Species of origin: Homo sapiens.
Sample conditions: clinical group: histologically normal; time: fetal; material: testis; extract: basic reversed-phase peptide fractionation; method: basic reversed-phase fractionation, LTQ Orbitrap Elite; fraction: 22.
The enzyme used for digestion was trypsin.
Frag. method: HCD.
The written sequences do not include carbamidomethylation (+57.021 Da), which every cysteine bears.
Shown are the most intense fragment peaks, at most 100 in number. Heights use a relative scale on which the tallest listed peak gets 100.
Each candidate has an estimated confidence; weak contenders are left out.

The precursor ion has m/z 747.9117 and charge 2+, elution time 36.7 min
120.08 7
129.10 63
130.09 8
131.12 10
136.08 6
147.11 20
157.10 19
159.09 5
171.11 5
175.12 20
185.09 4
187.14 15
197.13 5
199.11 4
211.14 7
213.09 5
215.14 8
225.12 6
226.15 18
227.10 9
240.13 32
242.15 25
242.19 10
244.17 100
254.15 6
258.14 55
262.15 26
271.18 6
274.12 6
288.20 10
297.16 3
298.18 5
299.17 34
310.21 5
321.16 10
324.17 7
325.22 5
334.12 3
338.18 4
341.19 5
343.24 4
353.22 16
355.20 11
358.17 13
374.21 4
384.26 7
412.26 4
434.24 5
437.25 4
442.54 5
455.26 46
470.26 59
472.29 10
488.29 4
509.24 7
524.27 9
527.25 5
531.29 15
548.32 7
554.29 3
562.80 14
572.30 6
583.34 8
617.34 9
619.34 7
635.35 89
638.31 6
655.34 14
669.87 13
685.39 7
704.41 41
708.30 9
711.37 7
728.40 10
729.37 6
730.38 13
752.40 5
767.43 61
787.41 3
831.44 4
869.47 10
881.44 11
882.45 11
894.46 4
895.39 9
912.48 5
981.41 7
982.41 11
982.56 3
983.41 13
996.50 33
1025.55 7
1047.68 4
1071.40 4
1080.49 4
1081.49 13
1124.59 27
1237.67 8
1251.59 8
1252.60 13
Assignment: [+43.0058]-ITIKNDPSLPEPK - 0.99
Molecular formula: C66H111N17O22
Intensity explained: 52%
Bonds covered: 10 of 12
Organism: Homo sapiens
Neutral mass: 1493.809 Da
Matched peaks: 244.17 y2, 129.10 a1, 767.43 y7, 470.26 y4, 258.14 b2, 996.50 y9, 240.13 b2-18, 1124.59 y10, 147.11 y1, 157.10 b1, 226.15 y2-18, 353.22 b3-18, 187.14 internal TI-28, 562.80 y10^2, 669.87 y12^2, 358.17 internal KND, 355.20 y3-18, 882.45 y8, 242.19 internal IK, 728.40 b6, 227.10 internal PE, 524.27 internal PSLPE, 583.34 y5, 130.09 y1-17, 1237.67 y11, 215.14 internal TI, 711.37 b6-17, 619.34 y11^2, 211.14 internal LP, 1025.55 b9, 912.48 b8, 298.18 internal PSL, 213.09 internal DP, 197.13 internal TI-18, 185.09 internal PS, 343.24 a3, 199.11 internal PE-28, 894.46 b8-18, 554.29 y10-17^2